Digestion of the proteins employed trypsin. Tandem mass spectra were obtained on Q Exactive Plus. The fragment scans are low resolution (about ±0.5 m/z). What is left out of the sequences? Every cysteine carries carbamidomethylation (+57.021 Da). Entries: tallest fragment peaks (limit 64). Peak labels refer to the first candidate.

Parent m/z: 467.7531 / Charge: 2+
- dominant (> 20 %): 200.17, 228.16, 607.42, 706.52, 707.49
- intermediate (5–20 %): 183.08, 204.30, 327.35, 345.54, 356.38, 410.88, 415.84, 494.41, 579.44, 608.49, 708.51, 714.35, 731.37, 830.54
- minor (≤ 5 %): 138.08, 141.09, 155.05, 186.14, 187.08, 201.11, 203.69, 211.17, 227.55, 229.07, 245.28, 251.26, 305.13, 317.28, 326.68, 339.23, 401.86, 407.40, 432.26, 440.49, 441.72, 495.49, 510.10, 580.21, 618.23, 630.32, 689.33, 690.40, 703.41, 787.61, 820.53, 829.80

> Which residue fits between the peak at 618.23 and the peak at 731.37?
That is a gap of 113.14, so it matches leucine or isoleucine (L/I) (residue mass 113.08).

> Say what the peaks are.
  204.30 y2 +GK
  317.28 y3 +I
  579.44 y5 +DF
  707.49 y6 +Q
  410.88 y7++ +L
  228.16 b2 +NL
  356.38 b3 +Q
  618.23 b5 +DF
  731.37 b6 +I
  689.33 y6-H2O
  690.40 y6-NH3
  339.23 b3-NH3
  714.35 b6-NH3
  200.17 a2
  708.51 y6 13C

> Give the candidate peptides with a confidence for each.
NLQDFIGK
Match probability: 99%
Close rivals: nothing close

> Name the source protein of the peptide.
Lon protease 1 (lon1, P37945), residues 572 to 579.